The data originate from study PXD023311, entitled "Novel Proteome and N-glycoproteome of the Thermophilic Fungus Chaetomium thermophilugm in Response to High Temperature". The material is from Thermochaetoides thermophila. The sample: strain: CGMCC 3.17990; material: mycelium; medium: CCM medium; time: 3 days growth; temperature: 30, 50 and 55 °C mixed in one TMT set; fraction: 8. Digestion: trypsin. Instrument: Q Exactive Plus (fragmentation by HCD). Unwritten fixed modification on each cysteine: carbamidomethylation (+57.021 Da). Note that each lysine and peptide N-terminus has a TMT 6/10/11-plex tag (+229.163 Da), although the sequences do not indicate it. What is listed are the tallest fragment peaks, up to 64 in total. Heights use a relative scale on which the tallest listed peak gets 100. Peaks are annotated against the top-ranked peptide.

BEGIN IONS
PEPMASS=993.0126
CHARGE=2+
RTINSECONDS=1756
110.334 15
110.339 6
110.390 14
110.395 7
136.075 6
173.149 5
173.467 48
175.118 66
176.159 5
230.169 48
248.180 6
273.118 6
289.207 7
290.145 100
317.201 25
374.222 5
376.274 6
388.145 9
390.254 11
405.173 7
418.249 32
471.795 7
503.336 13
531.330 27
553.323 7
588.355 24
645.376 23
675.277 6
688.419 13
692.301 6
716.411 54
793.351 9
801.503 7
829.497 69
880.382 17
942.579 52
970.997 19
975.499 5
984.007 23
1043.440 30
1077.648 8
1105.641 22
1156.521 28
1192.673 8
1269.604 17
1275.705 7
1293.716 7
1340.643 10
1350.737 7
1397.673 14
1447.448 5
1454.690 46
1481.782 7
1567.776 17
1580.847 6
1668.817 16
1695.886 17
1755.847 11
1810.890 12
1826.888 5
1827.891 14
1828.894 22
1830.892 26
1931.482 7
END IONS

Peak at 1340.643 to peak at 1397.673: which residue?
The spacing of 57.030 matches glycine (G), whose residue mass is 57.021.

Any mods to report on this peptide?
None to report.

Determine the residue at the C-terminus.
R, arginine.

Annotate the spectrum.
imm. Y (136.075), y1 (175.118), cleaved tag (230.169), y2-NH3 (273.118), a1 (289.207), y2 (290.145), b1 (317.201), y3-NH3 (388.145), a2 (390.254), y3 (405.173), b2 (418.249), a3 (503.336), b3 (531.330), b4 (588.355), b5 (645.376), y6-NH3 (675.277), a6 (688.419), y6 (692.301), b6 (716.411), y7 (793.351), a7 (801.503), b7 (829.497), y8 (880.382), b8 (942.579), parent-H2O++ (984.007), y9 (1043.440), a9 (1077.648), b9 (1105.641), y10 (1156.521), b10 (1192.673), y11 (1269.604), b11-H2O (1275.705), b11 (1293.716), y12 (1340.643), b12 (1350.737), y13 (1397.673), y14 (1454.690), b13 (1481.782), y15 (1567.776), b14 (1580.847), y16 (1668.817), b15 (1695.886), b16 (1810.890)

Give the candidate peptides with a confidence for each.
STLGGAILYSTGMVDDR
Assignment confidence: 99%

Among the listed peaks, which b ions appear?
b1, b2, b3, b4, b5, b6, b7, b8, b9, b10, b11, b12, b13, b14, b15 and b16.

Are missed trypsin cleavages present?
No missed cleavages.